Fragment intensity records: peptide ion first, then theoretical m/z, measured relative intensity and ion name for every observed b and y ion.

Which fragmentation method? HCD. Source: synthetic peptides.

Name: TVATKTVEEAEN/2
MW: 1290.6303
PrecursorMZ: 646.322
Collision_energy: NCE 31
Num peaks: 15
133.0608 37 y1
201.1234 100 b2
262.1034 11 y2
272.1605 14 b3
333.1405 5 y3
373.2082 6 b4
480.2558 8 b9²⁺
501.3031 15 b5
602.3508 10 b6
701.4192 11 b7
919.4367 7 y8
1020.4844 8 y9
1030.5415 25 b10
1091.5215 41 y10
1159.5841 4 b11

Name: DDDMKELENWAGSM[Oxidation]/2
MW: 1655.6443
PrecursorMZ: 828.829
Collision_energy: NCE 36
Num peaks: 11
166.0532 100 y1
231.0612 11 b2
253.0853 50 y2
310.1067 32 y3
346.0881 33 b3
381.1439 19 y4
477.1286 4 b4
567.2231 5 y5
734.2662 14 b6
847.3502 6 b7
976.3928 4 b8

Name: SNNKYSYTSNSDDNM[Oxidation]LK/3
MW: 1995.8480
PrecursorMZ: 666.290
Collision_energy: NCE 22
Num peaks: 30
147.1128 12 y1
202.0822 28 b2
260.1969 8 y2
407.2323 4 y3
419.6842 10 y7²⁺
444.2201 38 b4
476.7057 25 y8²⁺
479.7169 24 b8²⁺
520.2217 31 y9²⁺
521.2752 14 y4
523.2329 8 b9²⁺
570.7455 25 y10²⁺
580.2543 12 b10²⁺
607.2834 27 b5
623.7704 26 b11²⁺
636.3021 35 y5
652.2772 14 y11²⁺
694.3155 22 b6
695.7932 11 y12²⁺
751.3291 71 y6
777.3248 38 y13²⁺
838.3611 100 y7
857.3788 46 b7
898.3938 50 y15²⁺
952.4041 70 y8
958.4265 40 b8
1039.4360 65 y9
1045.4585 20 b9
1140.4838 19 y10
1159.5015 5 b10

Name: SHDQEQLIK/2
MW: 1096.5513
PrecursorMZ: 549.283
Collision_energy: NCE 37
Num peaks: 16
147.1128 56 y1
225.0982 100 b2
260.1969 22 y2
299.1168 8 b5²⁺
340.1252 22 b3
363.1461 10 b6²⁺
373.2809 10 y3
468.1837 19 b4
501.3395 6 y4
505.7669 19 y8²⁺
597.2263 35 b5
630.3821 7 y5
725.2849 61 b6
758.4407 4 y6
838.3690 20 b7
873.4677 31 y7